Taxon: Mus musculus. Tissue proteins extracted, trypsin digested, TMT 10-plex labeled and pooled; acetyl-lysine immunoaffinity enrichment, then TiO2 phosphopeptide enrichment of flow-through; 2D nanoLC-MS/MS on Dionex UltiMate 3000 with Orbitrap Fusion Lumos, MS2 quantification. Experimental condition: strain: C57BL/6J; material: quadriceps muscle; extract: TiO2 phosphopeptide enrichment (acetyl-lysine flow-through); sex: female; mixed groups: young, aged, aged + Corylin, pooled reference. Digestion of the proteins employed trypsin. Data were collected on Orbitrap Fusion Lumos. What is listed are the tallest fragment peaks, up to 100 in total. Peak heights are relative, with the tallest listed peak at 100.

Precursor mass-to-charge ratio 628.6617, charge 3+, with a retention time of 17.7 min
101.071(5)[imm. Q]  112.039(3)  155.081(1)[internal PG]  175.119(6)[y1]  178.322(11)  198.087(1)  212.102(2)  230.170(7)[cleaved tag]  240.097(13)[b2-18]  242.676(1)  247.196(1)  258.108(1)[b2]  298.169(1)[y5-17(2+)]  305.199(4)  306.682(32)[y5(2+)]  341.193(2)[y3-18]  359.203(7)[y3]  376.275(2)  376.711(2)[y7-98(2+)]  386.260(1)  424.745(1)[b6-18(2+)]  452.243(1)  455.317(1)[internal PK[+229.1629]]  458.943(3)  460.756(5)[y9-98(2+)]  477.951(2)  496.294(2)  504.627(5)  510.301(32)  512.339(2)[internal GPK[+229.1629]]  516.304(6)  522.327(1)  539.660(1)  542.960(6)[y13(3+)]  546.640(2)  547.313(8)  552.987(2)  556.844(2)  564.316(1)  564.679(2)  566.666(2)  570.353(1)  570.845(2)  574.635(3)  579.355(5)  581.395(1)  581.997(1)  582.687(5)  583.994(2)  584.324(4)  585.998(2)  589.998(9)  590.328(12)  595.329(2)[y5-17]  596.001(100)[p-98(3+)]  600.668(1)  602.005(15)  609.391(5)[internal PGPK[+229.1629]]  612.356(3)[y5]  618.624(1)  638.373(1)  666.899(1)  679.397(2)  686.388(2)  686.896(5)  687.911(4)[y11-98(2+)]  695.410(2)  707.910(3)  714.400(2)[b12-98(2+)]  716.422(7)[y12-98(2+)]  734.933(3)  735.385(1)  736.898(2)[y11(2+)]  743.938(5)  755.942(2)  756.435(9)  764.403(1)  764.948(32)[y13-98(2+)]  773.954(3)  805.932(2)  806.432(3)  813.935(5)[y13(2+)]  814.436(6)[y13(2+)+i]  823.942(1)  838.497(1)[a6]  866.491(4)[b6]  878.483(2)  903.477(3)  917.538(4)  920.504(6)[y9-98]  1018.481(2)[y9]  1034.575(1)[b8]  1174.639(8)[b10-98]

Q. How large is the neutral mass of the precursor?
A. 1882.963 Da = 3 × (m/z − 1.00728).

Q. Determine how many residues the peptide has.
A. Number of residues: 15.

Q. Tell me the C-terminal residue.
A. Arginine, symbol R.

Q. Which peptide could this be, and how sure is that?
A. [+42.0106]-SQPGPK[+229.1629]PAAS[+79.9663]PRPSR - near certain, 99%